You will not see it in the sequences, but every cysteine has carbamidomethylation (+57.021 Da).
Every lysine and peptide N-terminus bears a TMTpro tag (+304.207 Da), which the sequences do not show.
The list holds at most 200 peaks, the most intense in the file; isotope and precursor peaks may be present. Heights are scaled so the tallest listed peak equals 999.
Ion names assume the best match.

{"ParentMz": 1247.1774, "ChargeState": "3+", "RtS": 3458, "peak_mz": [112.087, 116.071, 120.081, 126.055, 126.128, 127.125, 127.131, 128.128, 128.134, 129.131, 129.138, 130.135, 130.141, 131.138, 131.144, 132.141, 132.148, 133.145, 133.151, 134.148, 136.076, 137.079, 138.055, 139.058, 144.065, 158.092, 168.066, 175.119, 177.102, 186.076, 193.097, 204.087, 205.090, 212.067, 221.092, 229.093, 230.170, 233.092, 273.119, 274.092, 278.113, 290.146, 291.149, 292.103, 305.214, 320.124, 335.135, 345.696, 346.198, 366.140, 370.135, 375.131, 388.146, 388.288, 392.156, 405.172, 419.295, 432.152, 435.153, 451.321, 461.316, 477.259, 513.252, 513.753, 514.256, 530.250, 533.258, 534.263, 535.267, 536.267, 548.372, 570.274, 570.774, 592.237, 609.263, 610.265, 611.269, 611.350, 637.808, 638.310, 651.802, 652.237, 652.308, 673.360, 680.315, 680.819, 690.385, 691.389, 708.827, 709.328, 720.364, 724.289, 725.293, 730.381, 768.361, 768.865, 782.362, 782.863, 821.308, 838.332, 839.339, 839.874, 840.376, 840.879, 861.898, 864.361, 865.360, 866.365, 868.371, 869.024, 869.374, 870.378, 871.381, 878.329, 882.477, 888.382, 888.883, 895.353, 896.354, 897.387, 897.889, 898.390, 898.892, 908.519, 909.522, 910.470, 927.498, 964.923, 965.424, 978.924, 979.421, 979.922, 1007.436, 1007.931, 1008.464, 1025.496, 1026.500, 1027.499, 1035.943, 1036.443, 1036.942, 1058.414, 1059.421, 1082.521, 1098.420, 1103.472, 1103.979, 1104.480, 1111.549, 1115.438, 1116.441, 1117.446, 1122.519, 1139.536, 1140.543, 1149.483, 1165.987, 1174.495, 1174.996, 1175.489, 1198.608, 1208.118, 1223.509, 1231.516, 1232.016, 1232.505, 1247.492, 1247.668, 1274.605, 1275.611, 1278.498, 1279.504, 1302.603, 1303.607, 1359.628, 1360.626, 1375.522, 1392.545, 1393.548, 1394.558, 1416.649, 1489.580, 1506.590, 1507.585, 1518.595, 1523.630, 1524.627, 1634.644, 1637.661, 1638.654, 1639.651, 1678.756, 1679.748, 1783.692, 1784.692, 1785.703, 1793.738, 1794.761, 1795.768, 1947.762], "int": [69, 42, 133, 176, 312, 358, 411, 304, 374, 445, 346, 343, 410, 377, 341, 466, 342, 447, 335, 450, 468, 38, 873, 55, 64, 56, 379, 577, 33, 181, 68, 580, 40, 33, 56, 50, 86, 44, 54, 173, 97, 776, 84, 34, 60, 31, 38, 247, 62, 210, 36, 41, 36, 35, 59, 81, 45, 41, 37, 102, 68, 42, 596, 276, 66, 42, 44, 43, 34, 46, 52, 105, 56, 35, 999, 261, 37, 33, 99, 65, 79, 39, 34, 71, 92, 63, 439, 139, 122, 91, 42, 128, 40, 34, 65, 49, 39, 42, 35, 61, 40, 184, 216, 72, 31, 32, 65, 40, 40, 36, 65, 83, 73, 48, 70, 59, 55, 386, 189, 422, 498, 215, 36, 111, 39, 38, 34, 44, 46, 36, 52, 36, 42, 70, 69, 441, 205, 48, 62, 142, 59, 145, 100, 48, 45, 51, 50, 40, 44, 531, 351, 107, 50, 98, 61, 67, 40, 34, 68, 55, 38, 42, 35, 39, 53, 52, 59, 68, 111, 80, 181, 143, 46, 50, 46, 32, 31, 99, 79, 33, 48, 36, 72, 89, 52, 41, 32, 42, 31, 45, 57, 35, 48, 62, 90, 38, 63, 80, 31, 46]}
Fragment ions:
y1 +R	175.12
y2 +D	290.15
y3 +D	405.17
y5 +GF	609.26
y6 +D	724.29
y7 +N	838.33
y8 +G	895.35
y9 +Y	1058.41
y10 +G	1115.44
y11 +Y	1278.50
y12 +N	1392.55
y13 +N	1506.59
y16 +GGY	1783.69
b1 +R	461.32
b4 +GGD	690.39
b4++	345.70
b6 +GY	910.47
b7 +D	1025.50
b7++	513.25
b8 +G	1082.52
b9 +G	1139.54
b9++	570.27
b10 +Y	1302.60
b10++	651.80
b11 +G	1359.63
b11++	680.32
b12 +G	1416.65
b12++	708.83
b13++ +F	782.36
b14++ +D	839.87
b15++ +D	897.39
b16++ +Y	978.92
b17++ +G	1007.44
b18++ +G	1035.94
b20++ +YN	1174.50
b21++ +N	1231.52
y1-NH3	158.09
y2-NH3	273.12
y3-NH3	388.15
y5-NH3	592.24
y7-NH3	821.31
y8-NH3	878.33
y10-NH3	1098.42
y12-NH3	1375.52
b4-NH3	673.36
b5-NH3	730.38
b7-NH3	1008.46
b9-NH3	1122.52
b15-H2O++	888.38
b20-NH3++	1165.99
a6	882.48
a9	1111.55
a10	1274.61
int(GY-CO)	193.10
int(GY)	221.09
int(NN)	229.09
int(YN)	278.11
int(GFD)	320.12
int(GYN)	335.14
int(YNN)	392.16
int(GFDD)	435.15
imm R-NH3	112.09
imm F	120.08
imm Y	136.08
whole tag	305.21
reporter	126.13
reporter	127.13
reporter	127.13
reporter	128.13
reporter	128.13
reporter	129.13
reporter	129.14
reporter	130.14
reporter	130.14
reporter	131.14
reporter	131.14
reporter	132.14
reporter	132.15
reporter	133.15
reporter	133.15
reporter	134.15
imm Y iso1	137.08
y2 iso1	291.15
b4++ iso1	346.20
b7++ iso1	513.75
b7++ iso2	514.26
b9++ iso1	570.77
y5 iso1	610.27
y5 iso2	611.27
b10++ iso1	652.31
b11++ iso1	680.82
b4 iso1	691.39
b12++ iso1	709.33
y6 iso1	725.29
b13++ iso1	782.86
y7 iso1	839.34
b14++ iso1	840.38
b14++ iso2	840.88
b15-H2O++ iso1	888.88
y8 iso1	896.35
b15++ iso1	897.89
b15++ iso2	898.39
b15++ iso3	898.89
b16++ iso1	979.42
b16++ iso2	979.92
b17++ iso1	1007.93
b7 iso1	1026.50
b7 iso2	1027.50
b18++ iso1	1036.44
b18++ iso2	1036.94
y9 iso1	1059.42
y10 iso1	1116.44
y10 iso2	1117.45
b9 iso1	1140.54
b20++ iso1	1175.00
b20++ iso2	1175.49
b21++ iso1	1232.02
a10 iso1	1275.61
y11 iso1	1279.50
b10 iso1	1303.61
b11 iso1	1360.63
y12 iso1	1393.55
y12 iso2	1394.56
y13 iso1	1507.59
y16 iso1	1784.69
y16 iso2	1785.70
Possible peptides: {"RGGDGYDGGYGGFDDYGGYNNYGYGNDGFDDR": "99%"}
Modifications: only the fixed ones | Formula: C156[13C]7H212N42[15N]2O59 | Theoretical neutral mass: 3738.5117 Da | Error: -0.3 ppm | Share of listed intensity explained: 77% | Precursor neutral mass: 3738.510 Da

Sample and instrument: Organism of origin: Homo sapiens. The sample: strain: HEC-50B; material: cells; time: 12 days culture; extract: phosphopeptides (Fe-NTA enrichment); mixed conditions: wild type and MAPK14 knockout, 2D monolayer and 3D spheroid; fraction: 1. Protein cleavage by trypsin. The fragmentation method was HCD, and the measurements were made on Orbitrap Exploris 480.